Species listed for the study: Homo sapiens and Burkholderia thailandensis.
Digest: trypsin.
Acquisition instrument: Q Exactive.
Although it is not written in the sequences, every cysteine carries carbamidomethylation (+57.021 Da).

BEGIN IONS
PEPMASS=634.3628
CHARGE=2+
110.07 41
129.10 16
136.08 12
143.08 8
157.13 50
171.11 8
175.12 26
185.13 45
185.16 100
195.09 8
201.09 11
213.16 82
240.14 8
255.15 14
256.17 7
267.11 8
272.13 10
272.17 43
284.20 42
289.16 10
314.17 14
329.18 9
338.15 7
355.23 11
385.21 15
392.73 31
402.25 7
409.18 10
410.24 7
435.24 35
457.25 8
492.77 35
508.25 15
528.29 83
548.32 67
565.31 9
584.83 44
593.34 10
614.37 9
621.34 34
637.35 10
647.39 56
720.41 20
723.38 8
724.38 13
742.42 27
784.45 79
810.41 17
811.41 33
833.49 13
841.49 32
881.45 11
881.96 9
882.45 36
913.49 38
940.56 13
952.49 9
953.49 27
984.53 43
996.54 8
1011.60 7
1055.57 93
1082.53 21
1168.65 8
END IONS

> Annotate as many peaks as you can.
* 110.07 = H immonium
* 136.08 = Y immonium
* 143.08 = internal AA
* 157.13 = internal LA-CO
* 175.12 = y1
* 185.13 = internal LA
* 185.16 = a2
* 201.09 = internal AE
* 213.16 = b2
* 255.15 = y2-NH3
* 256.17 = internal LAA
* 267.11 = internal EH
* 272.13 = internal AAE
* 272.17 = y2
* 284.20 = b3
* 338.15 = internal AEH
* 355.23 = b4
* 385.21 = internal LAAE
* 392.73 = y6++
* 409.18 = internal AAEH
* 435.24 = y3
* 457.25 = y7++
* 492.77 = y8++
* 528.29 = y9++
* 548.32 = y4
* 584.83 = y10++
* 593.34 = a6
* 621.34 = b6
* 647.39 = y5
* 720.41 = b7
* 784.45 = y6
* 833.49 = b8
* 913.49 = y7
* 984.53 = y8
* 996.54 = b9
* 1055.57 = y9
* 1168.65 = y10

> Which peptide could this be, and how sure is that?
VLAAEHVLYPR
Posterior probability: 99%